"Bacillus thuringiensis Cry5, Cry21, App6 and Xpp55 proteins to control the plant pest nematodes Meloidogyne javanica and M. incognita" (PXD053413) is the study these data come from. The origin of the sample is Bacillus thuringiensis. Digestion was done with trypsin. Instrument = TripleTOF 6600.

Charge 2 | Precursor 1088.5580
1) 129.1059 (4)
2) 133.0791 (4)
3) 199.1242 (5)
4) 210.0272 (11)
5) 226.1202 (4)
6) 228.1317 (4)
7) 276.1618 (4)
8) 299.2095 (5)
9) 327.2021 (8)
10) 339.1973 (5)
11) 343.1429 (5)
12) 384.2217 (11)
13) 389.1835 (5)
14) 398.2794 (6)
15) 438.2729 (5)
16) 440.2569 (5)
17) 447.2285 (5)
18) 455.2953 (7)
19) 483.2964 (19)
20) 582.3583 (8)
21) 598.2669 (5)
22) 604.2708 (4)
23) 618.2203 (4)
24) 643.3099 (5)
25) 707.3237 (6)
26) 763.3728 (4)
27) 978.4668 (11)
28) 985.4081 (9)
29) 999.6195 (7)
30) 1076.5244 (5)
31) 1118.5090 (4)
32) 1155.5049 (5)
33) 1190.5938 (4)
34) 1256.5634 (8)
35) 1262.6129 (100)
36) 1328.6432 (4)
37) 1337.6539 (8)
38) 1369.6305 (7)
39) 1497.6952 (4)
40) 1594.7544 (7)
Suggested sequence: VVAGVGVPQLTAVYDC[Carbamidomethyl]ATEAR [90%]
Modified residues: carbamidomethylation on C16 | Molecular formula: C94H154N26O31S | Calculated mass: 2175.0994 Da | Error: +0.9 ppm | Bond coverage: 9 of 20 | Protein match: Inosine-5'-monophosphate dehydrogenase (guaB, A0A0B6BJ29) | Taxon: Bacillus thuringiensis | Observed mass: 2175.101 Da
Labelled peaks:
1) 129.1059 (4) (none)
2) 133.0791 (4) (none)
3) 199.1242 (5) (none)
4) 210.0272 (11) (none)
5) 226.1202 (4) (none)
6) 228.1317 (4) (none)
7) 276.1618 (4) (none)
8) 299.2095 (5) (a4)
9) 327.2021 (8) (b4)
10) 339.1973 (5) (none)
11) 343.1429 (5) (none)
12) 384.2217 (11) (none)
13) 389.1835 (5) (none)
14) 398.2794 (6) (none)
15) 438.2729 (5) (int VPQL)
16) 440.2569 (5) (none)
17) 447.2285 (5) (none)
18) 455.2953 (7) (a6)
19) 483.2964 (19) (b6)
20) 582.3583 (8) (b7)
21) 598.2669 (5) (none)
22) 604.2708 (4) (none)
23) 618.2203 (4) (none)
24) 643.3099 (5) (none)
25) 707.3237 (6) (y6)
26) 763.3728 (4) (none)
27) 978.4668 (11) (none)
28) 985.4081 (9) (y8)
29) 999.6195 (7) (none)
30) 1076.5244 (5) (none)
31) 1118.5090 (4) (none)
32) 1155.5049 (5) (y10)
33) 1190.5938 (4) (none)
34) 1256.5634 (8) (y11)
35) 1262.6129 (100) (none)
36) 1328.6432 (4) (none)
37) 1337.6539 (8) (none)
38) 1369.6305 (7) (y12)
39) 1497.6952 (4) (y13)
40) 1594.7544 (7) (y14)